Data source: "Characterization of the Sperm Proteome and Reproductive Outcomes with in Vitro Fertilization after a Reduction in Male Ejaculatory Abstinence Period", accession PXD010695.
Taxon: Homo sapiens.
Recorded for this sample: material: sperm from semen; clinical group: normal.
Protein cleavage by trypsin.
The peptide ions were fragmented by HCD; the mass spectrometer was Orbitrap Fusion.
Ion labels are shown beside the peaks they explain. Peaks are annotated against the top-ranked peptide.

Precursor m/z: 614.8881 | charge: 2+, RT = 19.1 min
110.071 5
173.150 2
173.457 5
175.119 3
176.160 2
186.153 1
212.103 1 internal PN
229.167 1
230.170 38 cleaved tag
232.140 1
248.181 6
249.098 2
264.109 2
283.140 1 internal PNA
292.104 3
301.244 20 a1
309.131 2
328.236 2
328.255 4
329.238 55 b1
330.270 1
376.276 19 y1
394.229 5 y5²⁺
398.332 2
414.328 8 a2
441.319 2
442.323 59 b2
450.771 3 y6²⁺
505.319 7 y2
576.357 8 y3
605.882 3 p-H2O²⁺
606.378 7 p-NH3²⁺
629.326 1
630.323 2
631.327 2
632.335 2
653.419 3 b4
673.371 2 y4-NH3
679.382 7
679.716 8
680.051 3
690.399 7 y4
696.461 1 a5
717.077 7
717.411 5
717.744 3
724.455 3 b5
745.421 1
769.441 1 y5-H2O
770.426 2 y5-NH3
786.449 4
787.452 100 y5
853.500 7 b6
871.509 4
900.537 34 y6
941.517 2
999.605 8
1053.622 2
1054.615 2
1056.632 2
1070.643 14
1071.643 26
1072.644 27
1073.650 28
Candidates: {"(+229.16)-VLPNAEK(+229.16)": "99%"}
Mods: a TMT 6/10/11-plex tag on the N-terminus and a TMT 6/10/11-plex tag on K7; Intensity explained: 66%; Bond coverage: 6 of 6; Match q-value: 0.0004; Protein match: Fibrous sheath-interacting protein 2 (FSIP2, Q5CZC0); Position in protein: 5330-5336; Precursor neutral mass: 1227.762 Da